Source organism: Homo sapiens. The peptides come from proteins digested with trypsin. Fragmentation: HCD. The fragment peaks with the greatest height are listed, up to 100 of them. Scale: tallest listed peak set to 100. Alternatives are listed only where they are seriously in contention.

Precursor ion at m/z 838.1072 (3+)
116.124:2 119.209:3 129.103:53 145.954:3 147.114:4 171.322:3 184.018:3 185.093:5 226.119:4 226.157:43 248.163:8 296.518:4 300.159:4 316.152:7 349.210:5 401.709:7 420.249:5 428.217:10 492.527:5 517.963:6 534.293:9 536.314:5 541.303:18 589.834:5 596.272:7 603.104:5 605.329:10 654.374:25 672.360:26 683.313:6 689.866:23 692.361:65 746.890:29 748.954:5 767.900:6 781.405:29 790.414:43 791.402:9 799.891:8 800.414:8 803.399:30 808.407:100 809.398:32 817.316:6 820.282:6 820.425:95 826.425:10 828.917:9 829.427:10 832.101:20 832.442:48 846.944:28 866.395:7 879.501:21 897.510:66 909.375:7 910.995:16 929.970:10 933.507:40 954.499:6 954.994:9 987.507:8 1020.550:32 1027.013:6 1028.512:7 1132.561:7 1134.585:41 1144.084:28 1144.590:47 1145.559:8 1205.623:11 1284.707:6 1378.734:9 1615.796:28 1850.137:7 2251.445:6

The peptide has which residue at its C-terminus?
It is lysine (K).

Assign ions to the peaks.
147.114 [y1 +K]; 248.163 [y2 +T]; 349.210 [y3 +T]; 420.249 [y4 +A]; 534.293 [y5 +N]; 605.329 [y6 +A]; 692.361 [y7 +S]; 820.425 [y8 +Q]; 933.507 [y9 +I]; 1020.550 [y10 +S]; 1134.585 [y11 +N]; 1205.623 [y12 +A]; 1615.796 [y16]; 808.407 [y16++]; 929.970 [y18++ +KD]; 1144.084 [y22++]; 226.157 [b2 +PK]; 428.217 [b4 +SD]; 541.303 [b5 +I]; 897.510 [b8 +LKD]; 589.834 [b11++ +PPS]; 1378.734 [b13 +EA]; 689.866 [b13++]; 746.890 [b14++ +N]; 790.414 [b15++ +S]; 846.944 [b16++ +I]; 954.499 [b18++ +QS]; 129.103 [y1-H2O]; 803.399 [y8-NH3]; 401.709 [y8-H2O++]; 799.891 [y16-NH3++]; 879.501 [b8-H2O]; 781.405 [b15-H2O++]; 832.101 [p-H2O+++]; 832.442 [p-NH3+++]; 185.093 [internal PS]; 316.152 [internal SDI]; 596.272 [internal PPSEAN]; 954.994 [b18++ 13C]; 1144.590 [y22++ 13C]

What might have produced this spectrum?
PKSDILKDPPSEANSIQSANATTK (confidence 0.99)

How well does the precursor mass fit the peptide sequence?
Theoretical m/z = 838.1012, thus error = +7.2 ppm.

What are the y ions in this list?
y1, y2, y3, y4, y5, y6, y7, y8, y9, y10, y11, y12, y16, y18 and y22.

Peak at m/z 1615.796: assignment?
The m/z 1615.796 peak is y16, meaning the last 16 residues (PPSEANSIQSANATTK), charge 1+.